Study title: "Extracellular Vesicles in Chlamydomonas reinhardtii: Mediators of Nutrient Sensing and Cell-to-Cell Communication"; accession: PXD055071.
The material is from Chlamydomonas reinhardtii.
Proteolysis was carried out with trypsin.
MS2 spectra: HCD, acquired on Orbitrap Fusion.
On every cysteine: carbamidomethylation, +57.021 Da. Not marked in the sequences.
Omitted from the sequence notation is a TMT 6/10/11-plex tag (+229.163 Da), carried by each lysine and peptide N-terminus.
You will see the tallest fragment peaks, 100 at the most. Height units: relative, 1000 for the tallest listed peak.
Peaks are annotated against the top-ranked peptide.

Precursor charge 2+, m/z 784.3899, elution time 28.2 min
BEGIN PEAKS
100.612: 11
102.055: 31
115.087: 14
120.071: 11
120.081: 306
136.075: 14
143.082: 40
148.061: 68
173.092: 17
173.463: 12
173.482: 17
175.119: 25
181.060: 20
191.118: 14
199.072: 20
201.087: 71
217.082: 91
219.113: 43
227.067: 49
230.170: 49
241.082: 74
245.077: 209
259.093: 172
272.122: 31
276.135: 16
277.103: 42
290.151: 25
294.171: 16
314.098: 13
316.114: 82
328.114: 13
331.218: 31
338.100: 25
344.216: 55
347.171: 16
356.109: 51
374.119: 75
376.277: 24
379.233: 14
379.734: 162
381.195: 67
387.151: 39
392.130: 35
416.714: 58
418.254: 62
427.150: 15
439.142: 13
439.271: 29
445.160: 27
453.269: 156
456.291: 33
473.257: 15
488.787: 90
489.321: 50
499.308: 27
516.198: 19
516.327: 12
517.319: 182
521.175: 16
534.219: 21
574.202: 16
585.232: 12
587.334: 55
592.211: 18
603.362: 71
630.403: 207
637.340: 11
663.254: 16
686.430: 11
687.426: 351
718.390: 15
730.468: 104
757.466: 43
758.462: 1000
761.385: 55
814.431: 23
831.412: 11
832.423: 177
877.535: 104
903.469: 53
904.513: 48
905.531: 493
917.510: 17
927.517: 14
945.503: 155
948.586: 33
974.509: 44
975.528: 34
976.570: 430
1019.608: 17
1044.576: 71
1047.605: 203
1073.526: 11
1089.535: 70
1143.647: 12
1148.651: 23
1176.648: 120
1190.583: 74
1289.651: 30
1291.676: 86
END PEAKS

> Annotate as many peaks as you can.
148.061: y1 | 277.103: y2 | 392.130: y3 | 521.175: y4 | 592.211: y5 | 663.254: y6 | 331.218: b1 | 418.254: b2 | 517.319: b3 | 630.403: b4 | 687.426: b5 | 758.462: b6 | 905.531: b7 | 976.570: b8 | 1047.605: b9 | 1176.648: b10 | 1291.676: b11 | 259.093: y2-H2O | 374.119: y3-H2O | 574.202: y5-H2O | 499.308: b3-H2O | 489.321: a3 | 730.468: a6 | 877.535: a7 | 1019.608: a9 | 1148.651: a10 | 115.087: int AA-CO | 143.082: int AA | 173.092: int AE-CO | 191.118: int AF-CO | 201.087: int AE | 217.082: int ED-CO | 219.113: int AF | 227.067: int ED-H2O | 245.077: int ED | 272.122: int AAE | 276.135: int GAF | 290.151: int AFA | 316.114: int AED | 347.171: int GAFA | 387.151: int AAED | 445.160: int AEDE | 102.055: E immonium | 120.081: F immonium | 230.170: cleaved tag

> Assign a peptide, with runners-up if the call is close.
TSVLGAFAAEDEE - confident

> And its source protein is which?
protein disulfide-isomerase (CHLRE_01g033550v5, A8HQT1), residues 242 to 254.

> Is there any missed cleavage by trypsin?
No.

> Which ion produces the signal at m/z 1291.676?
The peak at m/z 1291.676 is assigned to b11, which represents the first 11 residues (TSVLGAFAAED), charge 1+.